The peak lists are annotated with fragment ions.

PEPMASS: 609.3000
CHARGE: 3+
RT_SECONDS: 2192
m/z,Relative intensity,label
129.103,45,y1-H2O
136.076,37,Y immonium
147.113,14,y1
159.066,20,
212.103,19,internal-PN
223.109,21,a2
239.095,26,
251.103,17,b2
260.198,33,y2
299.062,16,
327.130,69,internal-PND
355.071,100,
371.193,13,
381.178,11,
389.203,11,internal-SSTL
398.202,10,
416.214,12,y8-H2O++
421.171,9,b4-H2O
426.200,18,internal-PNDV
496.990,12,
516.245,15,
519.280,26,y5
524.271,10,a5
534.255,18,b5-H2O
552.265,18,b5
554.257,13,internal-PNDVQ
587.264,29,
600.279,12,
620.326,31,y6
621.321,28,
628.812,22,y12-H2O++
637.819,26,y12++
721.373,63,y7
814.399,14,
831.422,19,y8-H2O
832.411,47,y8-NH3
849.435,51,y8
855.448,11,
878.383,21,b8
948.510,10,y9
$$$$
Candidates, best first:
* YSSTLPNDVQTTSGDLK, very high, 99%
Mods: none; Molecular formula: C77H124N20O31; Precursor mass error: +2.2 ppm; Backbone bonds with an ion: 9 of 16; From protein: Mitochondrial nucleoid-associated protein 1 (MTNAP1, Q9BSJ5); Position in protein: 189-205; Species: Homo sapiens; Residues whose order the peaks leave open: Y1-S2, S3-L5, P6-D8, S13-D15

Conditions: The sample originates from Homo sapiens. The proteins were cleaved with trypsin. The spectra were recorded with HCD fragmentation.